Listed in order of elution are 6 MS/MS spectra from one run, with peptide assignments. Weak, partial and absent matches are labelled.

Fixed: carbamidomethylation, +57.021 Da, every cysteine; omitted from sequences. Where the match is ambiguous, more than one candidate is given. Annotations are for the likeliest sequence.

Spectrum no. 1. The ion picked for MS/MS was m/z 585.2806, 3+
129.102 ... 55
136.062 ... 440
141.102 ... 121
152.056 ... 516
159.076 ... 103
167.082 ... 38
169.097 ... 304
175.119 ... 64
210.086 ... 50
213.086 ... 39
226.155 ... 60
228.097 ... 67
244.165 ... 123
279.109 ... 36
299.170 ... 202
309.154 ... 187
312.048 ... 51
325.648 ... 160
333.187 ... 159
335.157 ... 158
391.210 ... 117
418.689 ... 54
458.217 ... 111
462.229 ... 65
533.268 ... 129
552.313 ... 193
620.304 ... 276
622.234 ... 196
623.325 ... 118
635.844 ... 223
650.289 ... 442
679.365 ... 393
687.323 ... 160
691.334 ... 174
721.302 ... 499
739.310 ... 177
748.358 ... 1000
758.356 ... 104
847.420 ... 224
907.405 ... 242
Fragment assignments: 141.102 is PA-CO internal, 159.076 is AS internal, 169.097 is PA internal, 175.119 is y1, 299.170 is AVGA internal, 333.187 is y3, 418.689 is b8 2+, 462.229 is y4, 533.268 is y5, 620.304 is y6, 622.234 is b6-H2O, 691.334 is y7, 721.302 is b7-H2O, 739.310 is b7, 748.358 is y8, 847.420 is y9, 907.405 is b9
Sequence: RASS[+79.9663]ASVPAVGASAEGTR, probability 50%; else RAS[+79.9663]SASVPAVGASAEGTR, probability 45%
The fragments leave the site open.

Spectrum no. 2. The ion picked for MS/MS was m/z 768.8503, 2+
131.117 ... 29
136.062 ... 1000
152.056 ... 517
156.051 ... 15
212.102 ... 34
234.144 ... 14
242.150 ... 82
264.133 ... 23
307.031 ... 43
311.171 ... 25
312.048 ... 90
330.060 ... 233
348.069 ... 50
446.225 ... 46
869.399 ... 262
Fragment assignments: 234.144 is y2, 242.150 is b2, 446.225 is y4, 869.399 is y9-H3PO4
Sequence: LQQTVPADAS[+79.9663]PDSK, probability 85%

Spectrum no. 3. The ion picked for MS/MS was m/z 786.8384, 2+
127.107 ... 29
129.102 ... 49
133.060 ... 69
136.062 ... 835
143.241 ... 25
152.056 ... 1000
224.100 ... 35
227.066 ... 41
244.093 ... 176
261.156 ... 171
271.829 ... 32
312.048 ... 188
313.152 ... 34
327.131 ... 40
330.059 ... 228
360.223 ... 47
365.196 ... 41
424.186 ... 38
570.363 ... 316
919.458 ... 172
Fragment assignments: 129.102 is y1-H2O, 227.066 is b2-NH3, 244.093 is b2, 261.156 is y2, 327.131 is b3-H2O, 360.223 is y3, 570.363 is y5, 919.458 is y8
Sequence: DQTAS[+79.9663]APAT[+79.9663]PLVNK, probability 45%; else DQT[+79.9663]ASAPAT[+79.9663]PLVNK, probability 40%
The fragments leave the site open.

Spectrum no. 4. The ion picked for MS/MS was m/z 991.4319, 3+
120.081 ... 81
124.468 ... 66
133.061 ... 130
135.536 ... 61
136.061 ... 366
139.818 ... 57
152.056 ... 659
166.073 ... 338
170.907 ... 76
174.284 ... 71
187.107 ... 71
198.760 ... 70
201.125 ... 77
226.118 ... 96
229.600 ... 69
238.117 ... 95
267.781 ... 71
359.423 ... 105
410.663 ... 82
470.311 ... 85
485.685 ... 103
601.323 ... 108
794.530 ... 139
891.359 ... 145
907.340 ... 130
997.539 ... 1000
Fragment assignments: 120.081 is Imm-F, 133.061 is y1, 226.118 is PAG internal, 470.311 is b4, 997.539 is b11
Sequence: RLLSPAGSSGAPAS[+79.9663]PACSSPPSSEFM[+15.9949]DVN, probability 25%; else RLLSPAGSSGAPASPACSS[+79.9663]PPSSEFM[+15.9949]DVN, probability 20%
The fragments leave the site open.

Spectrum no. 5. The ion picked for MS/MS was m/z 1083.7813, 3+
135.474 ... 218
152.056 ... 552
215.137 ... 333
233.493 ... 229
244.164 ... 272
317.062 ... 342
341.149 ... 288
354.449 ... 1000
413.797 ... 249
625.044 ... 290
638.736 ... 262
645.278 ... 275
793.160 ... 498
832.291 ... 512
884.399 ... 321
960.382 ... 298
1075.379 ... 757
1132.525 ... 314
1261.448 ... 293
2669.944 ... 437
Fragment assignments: 215.137 is a2, 244.164 is y2, 341.149 is PDQ internal, 832.291 is y7, 1075.379 is y9, 1261.448 is y10
Sequence: ELSLDEAFPDQQNGSATNAWDQSSCSS[+79.9663]PK, probability 45%; else ELSLDEAFPDQQNGSATNAWDQSSCS[+79.9663]SPK, probability 10%
The fragments leave the site open.

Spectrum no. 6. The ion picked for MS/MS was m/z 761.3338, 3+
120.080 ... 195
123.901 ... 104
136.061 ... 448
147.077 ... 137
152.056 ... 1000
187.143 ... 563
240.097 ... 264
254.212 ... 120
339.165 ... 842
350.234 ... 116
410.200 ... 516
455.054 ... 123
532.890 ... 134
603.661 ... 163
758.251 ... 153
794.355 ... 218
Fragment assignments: 120.080 is Imm-F, 147.077 is y1, 240.097 is b2, 339.165 is b3, 410.200 is b4
Sequence: [-17.0265]-QQVAFYGQTLGQAQAHS[+79.9663]QEQ, probability 45%; else [-17.0265]-QQVAFYGQT[+79.9663]LGQAQAHSQEQ, probability 10%; else [-17.0265]-QQVAFY[+79.9663]GQTLGQAQAHSQEQ, probability 5%
The fragments leave the site open.

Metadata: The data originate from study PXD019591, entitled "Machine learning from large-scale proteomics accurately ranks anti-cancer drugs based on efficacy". This sample is of Homo sapiens origin. Digestion: trypsin. Instrument used: Q Exactive Plus.